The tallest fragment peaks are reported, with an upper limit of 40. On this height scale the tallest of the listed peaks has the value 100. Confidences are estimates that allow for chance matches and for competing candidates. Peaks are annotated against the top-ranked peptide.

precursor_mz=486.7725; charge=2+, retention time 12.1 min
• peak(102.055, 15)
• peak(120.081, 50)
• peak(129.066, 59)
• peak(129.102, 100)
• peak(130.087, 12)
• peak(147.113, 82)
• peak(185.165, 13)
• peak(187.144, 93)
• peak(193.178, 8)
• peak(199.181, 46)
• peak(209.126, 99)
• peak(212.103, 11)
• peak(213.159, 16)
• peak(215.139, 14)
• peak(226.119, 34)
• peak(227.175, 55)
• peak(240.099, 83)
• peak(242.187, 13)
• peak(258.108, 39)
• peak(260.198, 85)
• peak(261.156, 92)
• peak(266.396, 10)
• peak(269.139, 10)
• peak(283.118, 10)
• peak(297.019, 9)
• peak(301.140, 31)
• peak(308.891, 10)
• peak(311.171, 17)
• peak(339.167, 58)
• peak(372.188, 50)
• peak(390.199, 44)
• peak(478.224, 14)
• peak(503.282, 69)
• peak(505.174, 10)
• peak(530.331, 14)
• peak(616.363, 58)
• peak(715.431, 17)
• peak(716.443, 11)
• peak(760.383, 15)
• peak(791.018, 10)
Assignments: 102.055 -> a1, 129.102 -> y1-H2O, 130.087 -> y1-NH3, 147.113 -> y1, 185.165 -> internal-VI-CO, 199.181 -> internal-II-CO, 213.159 -> internal-VI, 227.175 -> internal-II, 240.099 -> b2-H2O, 258.108 -> b2, 261.156 -> y2, 339.167 -> b3-H2O, 372.188 -> y3-H2O, 390.199 -> y3, 503.282 -> y4, 616.363 -> y5, 715.431 -> y6
Likeliest peptide: EQVIIENK - 0.99
Modified residues: none; Molecular formula: C42H73N11O15; Calculated mass: 971.5288 Da; Precursor error: +1.7 ppm; Matched intensity: 57%; Bond coverage: 6 of 7; Measured neutral mass: 971.530 Da; Stretches of unproven order: E1-Q2

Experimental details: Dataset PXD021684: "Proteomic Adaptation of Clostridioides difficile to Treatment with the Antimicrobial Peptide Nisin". Biological source: Clostridioides difficile 630. The study follows the proteome of Clostridioides difficile 630Δerm adapting to a sublethal dose of the antimicrobial peptide nisin. Cultures in three biological replicates were sampled before treatment and 90 and 180 min after nisin addition. Cytosolic and membrane-enriched fractions were analysed separately by gel-based LC-MS/MS. Conditions of this sample: strain: 630Δerm; genotype: wild type; material: cells; medium: brain heart infusion; treatment: none (control, before nisin); time: 0 min; extract: membrane fraction; method: Q Exactive, top10 DDA. Protease used: trypsin. Fragmentation method: HCD.